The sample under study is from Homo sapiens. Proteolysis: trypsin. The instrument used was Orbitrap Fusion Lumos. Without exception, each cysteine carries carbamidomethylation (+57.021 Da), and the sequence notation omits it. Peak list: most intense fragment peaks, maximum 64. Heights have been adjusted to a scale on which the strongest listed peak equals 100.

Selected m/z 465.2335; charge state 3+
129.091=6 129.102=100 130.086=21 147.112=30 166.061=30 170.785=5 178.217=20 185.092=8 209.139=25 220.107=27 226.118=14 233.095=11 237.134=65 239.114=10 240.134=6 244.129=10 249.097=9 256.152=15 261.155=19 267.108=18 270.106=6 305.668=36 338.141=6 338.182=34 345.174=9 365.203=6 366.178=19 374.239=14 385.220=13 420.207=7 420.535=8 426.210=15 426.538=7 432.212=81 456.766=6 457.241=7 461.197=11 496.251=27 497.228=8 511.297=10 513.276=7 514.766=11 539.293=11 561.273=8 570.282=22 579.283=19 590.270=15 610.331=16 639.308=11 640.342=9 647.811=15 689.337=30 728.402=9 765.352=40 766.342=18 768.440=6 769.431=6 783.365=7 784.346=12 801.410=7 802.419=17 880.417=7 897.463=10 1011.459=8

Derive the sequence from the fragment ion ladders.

The precursor at m/z 465.2335, charge 3+, has a neutral mass of 1392.679 Da.

y ladder as read from the C-terminus, with water plus a proton (19.018) as the base:
y1 147.112: +128.094 = K
y2 261.155: +114.043 = N
y3 374.239: +113.084 = L/I
y4 511.297: +137.058 = H
y5 640.342: +129.045 = E
y6 768.440: +128.098 = K
y7 897.463: +129.023 = E
From the final y ion to the whole peptide (MH+): 496.22 = a gap that this step does not resolve

Series: b; read from: N-terminus; start: a proton (1.007):
b2 237.134: +236.127 = possibly H + V
b3 366.178: +129.044 = E

b 366.178 plus y 897.463 differs from the neutral mass plus two protons by 131.05 = M

Putting the steps together: <gap 236.127>EMEKEHLNK. This is not a full sequence. Mass does not tell L from I, so L stands for either.

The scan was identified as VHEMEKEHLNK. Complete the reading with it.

VH weighs 236.127, for the gap of 236.127.
Total: 1392.682 Da calculated, 1392.679 Da from the precursor.

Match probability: 0.99
What each peak is: 129.102 (y(1)-H2O) | 130.086 (y(1)-NH3) | 147.112 (y(1)) | 209.139 (a(2)) | 237.134 (b(2)) | 244.129 (y(2)-NH3) | 256.152 (y(4)²⁺) | 261.155 (y(2)) | 338.182 (a(3)) | 366.178 (b(3)) | 374.239 (y(3)) | 432.212 (y(10)³⁺) | 511.297 (y(4)) | 514.766 (y(8)²⁺) | 570.282 (y(9)-H2O²⁺) | 579.283 (y(9)²⁺) | 639.308 (y(10)-NH3²⁺) | 640.342 (y(5)) | 647.811 (y(10)²⁺) | 768.440 (y(6)) | 897.463 (y(7))